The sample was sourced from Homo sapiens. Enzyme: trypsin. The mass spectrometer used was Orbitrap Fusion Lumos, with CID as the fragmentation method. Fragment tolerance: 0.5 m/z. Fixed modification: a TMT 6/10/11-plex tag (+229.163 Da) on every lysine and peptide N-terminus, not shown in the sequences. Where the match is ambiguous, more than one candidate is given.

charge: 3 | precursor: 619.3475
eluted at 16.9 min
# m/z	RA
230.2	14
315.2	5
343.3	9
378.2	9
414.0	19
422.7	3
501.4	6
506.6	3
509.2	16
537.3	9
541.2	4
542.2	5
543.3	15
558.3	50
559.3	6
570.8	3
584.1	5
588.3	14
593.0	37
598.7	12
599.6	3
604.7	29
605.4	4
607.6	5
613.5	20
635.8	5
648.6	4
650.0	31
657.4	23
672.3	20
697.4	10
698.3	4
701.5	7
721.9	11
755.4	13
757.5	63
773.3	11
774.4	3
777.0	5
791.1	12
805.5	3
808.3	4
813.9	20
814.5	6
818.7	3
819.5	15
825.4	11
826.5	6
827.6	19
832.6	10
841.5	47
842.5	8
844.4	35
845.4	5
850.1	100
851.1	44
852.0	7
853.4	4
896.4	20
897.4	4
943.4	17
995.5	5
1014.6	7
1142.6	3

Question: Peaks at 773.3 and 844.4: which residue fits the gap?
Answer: Difference 71.1, in line with alanine (A) (residue mass 71.0).

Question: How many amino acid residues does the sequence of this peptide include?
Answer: Its length is 16 residues.

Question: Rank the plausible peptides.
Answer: IAEETAVAQRPGGATR - confident, 99%

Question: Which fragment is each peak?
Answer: 315.2 a(1)+ | 343.3 b(1)+ | 506.6 y(10)++ | 541.2 y(6)-NH3+ | 542.2 y(11)++ | 543.3 b(3)+ | 558.3 y(6)+ | 559.3 y(6)+ M+1 | 593.0 y(12)++ | 613.5 p-H2O+++ | 650.0 b(10)++ | 657.4 y(13)++ | 672.3 b(4)+ | 721.9 y(14)++ | 755.4 b(13)++ or b(5)-H2O+ | 757.5 y(15)++ | 773.3 b(5)+ | 774.4 b(5)+ M+1 | 791.1 b(14)++ | 825.4 y(8)-NH3+ | 826.5 y(8)-NH3+ M+1 | 832.6 b(15)-H2O++ | 841.5 b(15)++ | 844.4 b(6)+ | 845.4 b(6)+ M+1 | 896.4 y(9)-NH3+ | 897.4 y(9)-NH3+ M+1 | 943.4 b(7)+ | 995.5 y(10)-NH3+ | 1014.6 b(8)+ | 1142.6 b(9)+

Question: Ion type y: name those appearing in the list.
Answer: y6, y10, y11, y12, y13, y14 and y15.

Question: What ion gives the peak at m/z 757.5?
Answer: Peak at m/z 757.5, assigned y(15)++: the last 15 residues (AEETAVAQRPGGATR), charge 2+.